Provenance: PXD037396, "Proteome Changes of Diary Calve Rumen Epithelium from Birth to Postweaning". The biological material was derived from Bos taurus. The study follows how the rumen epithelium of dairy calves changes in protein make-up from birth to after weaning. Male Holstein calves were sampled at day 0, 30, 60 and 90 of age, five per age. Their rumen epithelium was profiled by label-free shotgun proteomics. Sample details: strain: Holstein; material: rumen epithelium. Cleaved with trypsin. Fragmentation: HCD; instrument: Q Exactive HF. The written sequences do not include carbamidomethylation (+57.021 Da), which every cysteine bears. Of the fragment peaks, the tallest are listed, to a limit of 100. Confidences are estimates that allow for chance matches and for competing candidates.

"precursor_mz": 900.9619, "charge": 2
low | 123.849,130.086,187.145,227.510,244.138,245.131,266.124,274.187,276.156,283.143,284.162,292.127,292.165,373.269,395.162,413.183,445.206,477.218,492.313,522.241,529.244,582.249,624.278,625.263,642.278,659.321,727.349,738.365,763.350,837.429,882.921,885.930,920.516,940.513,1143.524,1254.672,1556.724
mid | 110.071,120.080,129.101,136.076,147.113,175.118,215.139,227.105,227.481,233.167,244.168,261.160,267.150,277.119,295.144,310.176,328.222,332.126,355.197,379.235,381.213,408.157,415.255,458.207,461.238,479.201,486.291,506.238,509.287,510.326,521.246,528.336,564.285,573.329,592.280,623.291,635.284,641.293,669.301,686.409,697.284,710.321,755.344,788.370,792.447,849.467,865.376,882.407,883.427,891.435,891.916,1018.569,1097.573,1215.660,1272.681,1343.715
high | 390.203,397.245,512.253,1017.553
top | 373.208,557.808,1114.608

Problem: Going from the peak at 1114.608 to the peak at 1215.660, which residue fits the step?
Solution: Spacing 101.052 -> threonine (T), residue mass 101.048.

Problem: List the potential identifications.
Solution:
1. FFYAGTPPAGPAAAAHVR: 99%

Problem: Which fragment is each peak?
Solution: 175.118 = y1, 274.187 = y2, 792.447 = y8, 849.467 = y9, 1017.553 = y11, 509.287 = y11^2, 1114.608 = y12, 557.808 = y12^2, 1215.660 = y13, 1272.681 = y14, 1343.715 = y15, 295.144 = b2, 458.207 = b3, 529.244 = b4, 1254.672 = y14-H2O, 669.301 = b6-H2O, 267.150 = a2, 292.127 = YAG internal, 110.071 = immonium H, 120.080 = immonium F, 136.076 = immonium Y